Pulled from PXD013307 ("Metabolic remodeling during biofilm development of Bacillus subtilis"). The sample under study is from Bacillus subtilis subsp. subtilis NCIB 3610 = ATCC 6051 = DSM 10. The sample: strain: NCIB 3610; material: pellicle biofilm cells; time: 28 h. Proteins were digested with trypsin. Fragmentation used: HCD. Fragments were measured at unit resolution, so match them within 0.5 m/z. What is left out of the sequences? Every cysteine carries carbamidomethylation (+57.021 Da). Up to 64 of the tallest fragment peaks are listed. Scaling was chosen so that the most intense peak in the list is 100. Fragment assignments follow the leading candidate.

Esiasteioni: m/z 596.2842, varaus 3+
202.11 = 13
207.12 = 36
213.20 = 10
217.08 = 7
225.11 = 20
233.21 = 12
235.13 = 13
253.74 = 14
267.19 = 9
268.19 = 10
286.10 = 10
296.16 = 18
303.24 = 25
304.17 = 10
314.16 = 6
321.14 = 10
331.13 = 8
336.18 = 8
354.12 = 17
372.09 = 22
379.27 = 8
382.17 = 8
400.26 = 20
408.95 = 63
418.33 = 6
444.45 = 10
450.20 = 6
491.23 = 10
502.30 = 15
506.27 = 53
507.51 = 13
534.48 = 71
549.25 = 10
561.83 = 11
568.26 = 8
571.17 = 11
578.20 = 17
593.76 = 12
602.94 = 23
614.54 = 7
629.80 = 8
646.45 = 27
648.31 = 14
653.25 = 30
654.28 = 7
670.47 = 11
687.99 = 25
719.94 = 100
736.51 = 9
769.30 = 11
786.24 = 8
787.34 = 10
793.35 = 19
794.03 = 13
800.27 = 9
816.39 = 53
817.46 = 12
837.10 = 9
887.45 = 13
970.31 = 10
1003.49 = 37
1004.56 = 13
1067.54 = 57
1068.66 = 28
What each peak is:
202.11: b3
253.74: y4(2+)
331.13: b4-18
400.26: b8-18(2+)
408.95: y3 or b8(2+)
506.27: y4
534.48: y9(2+)
602.94: y10(2+)
646.45: y11(2+)
653.25: y5
654.28: y5 13C
719.94: y12(2+)
793.35: y13(2+)
800.27: y6
837.10: y14(2+)
970.31: y8
1067.54: y9
1068.66: y9 13C
Top hit: GGSFFSHPGLM[Oxidation]FPSFR (firm)
Chemical formula: C84H115N21O21S
Calculated monoisotopic mass: 1785.8297 Da
Precursor mass error: +0.6 ppm
Explained intensity: 47%
Bonds covered: 10 of 15
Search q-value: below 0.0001
Protein's organism: Bacillus subtilis
Order not shown by the fragments: G9-L10, P13-R16